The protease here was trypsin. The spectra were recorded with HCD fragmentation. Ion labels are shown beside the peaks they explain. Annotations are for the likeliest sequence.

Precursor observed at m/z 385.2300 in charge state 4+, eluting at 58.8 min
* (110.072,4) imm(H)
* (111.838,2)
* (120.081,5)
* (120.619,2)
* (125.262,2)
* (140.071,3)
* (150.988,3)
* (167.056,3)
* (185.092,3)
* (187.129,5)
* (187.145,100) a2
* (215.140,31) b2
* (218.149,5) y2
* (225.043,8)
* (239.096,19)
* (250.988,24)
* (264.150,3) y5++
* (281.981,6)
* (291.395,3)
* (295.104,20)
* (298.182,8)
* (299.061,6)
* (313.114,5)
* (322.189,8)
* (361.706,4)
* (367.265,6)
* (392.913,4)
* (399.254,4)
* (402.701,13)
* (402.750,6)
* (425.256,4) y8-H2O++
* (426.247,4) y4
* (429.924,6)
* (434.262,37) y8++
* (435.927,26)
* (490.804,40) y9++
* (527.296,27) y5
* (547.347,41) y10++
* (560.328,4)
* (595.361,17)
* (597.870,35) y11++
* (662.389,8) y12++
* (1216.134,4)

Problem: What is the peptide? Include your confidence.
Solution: TLETLIRLATAHAK
Confidence in the match: 0.90